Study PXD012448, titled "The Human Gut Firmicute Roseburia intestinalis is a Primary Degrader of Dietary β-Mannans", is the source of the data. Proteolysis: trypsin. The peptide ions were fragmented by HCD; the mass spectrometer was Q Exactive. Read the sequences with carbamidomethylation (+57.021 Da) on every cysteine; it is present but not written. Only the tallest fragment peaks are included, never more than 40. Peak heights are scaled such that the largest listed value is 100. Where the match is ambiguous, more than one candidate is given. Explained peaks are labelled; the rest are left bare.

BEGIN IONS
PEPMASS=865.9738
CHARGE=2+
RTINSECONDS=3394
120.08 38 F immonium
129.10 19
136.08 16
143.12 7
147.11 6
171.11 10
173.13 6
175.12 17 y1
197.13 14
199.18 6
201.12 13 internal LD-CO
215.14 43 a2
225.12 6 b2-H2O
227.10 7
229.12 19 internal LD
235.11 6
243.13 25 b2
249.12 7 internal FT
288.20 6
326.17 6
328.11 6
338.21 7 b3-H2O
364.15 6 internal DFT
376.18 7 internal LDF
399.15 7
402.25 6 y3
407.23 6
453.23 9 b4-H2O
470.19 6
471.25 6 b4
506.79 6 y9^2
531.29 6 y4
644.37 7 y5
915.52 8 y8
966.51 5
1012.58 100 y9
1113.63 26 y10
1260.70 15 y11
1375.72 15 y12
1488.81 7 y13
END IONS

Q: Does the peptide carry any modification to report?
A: No, none to report.

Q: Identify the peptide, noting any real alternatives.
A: EILDFTPGTIIELNR
Estimated confidence: 99%

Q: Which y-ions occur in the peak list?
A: y1, y3, y4, y5, y8, y9, y10, y11, y12 and y13.

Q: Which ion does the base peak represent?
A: m/z 1012.58 is due to y9, that is, the last 9 residues (PGTIIELNR), charge 1+.